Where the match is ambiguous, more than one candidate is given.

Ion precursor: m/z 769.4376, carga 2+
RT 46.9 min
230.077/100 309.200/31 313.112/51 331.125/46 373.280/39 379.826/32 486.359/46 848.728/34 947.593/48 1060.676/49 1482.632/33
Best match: DNTFLNYAIILIK
Assignment confidence: near certain, 99%
Modified residues: none
Calculated monoisotopic mass: 1536.8552 Da
Mass error: +3.6 ppm
Matched intensity: 74%
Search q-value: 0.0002
Neutral mass: 1536.861 Da
Residues whose order the peaks leave open: D1-N2, N6-I9, L11-K13
Annotation:
m/z 373.280: y3 +LIK
m/z 486.359: y4 +I
m/z 947.593: y8
m/z 1060.676: y9 +L
m/z 230.077: b2 +DN
m/z 331.125: b3 +T
m/z 313.112: b3-H2O

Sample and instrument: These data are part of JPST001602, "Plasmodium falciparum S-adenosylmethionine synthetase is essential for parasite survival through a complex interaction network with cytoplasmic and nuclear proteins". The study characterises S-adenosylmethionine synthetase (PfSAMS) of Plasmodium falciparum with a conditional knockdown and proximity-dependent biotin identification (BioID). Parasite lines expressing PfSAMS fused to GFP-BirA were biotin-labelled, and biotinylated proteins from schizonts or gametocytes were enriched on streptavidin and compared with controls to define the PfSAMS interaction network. Experimental condition: organism: Plasmodium falciparum; strain: NF54; extract: streptavidin pull-down of biotinylated proteins; method: nanoLC-MS/MS Orbitrap Exploris 480 DDA positive mode. For digestion, trypsin was used. The peptide ions were fragmented by HCD.